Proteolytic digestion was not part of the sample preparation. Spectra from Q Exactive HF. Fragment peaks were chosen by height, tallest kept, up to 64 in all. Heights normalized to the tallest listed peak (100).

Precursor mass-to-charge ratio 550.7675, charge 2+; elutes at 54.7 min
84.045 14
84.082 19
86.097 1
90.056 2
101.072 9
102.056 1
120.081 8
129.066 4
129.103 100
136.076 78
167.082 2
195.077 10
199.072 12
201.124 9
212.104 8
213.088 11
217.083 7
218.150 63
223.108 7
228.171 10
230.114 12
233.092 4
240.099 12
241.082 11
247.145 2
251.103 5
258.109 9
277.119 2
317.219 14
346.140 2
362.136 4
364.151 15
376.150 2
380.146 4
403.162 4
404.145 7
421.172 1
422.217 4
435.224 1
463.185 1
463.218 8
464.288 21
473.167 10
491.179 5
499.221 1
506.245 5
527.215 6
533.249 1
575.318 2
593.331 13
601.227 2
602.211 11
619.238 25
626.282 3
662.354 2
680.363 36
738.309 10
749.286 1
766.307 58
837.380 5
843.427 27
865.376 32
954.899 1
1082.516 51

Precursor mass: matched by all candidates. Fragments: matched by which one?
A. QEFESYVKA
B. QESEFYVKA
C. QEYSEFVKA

C, sequence QEYSEFVKA.

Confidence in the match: firm
Peak assignments:
- 90.056: y1
- 218.150: y2
- 317.219: y3
- 464.288: y4
- 593.331: y5
- 680.363: y6
- 843.427: y7
- 422.217: y7^2+
- 258.109: b2
- 421.172: b3
- 506.245: b8^2+
- 201.124: y2-NH3
- 575.318: y5-H2O
- 662.354: y6-H2O
- 240.099: b2-H2O
- 241.082: b2-NH3
- 403.162: b3-H2O
- 404.145: b3-NH3
- 491.179: b4-NH3
- 619.238: b5-H2O
- 766.307: b6-H2O
- 865.376: b7-H2O
- 101.072: a1
- 230.114: a2
- 199.072: internal SE-H2O
- 217.083: internal SE
- 223.108: internal YS-CO
- 228.171: internal VK
- 233.092: internal YS-H2O
- 247.145: internal FV
- 251.103: internal YS
- 277.119: internal EF
- 346.140: internal SEF-H2O
- 362.136: internal EYS-H2O
- 364.151: internal SEF
- 380.146: internal EYS
- 463.218: internal SEFV
- 527.215: internal YSEF
- 84.045: imm E-H2O
- 84.082: imm K-NH3
- 102.056: imm E
- 120.081: imm F
- 136.076: imm Y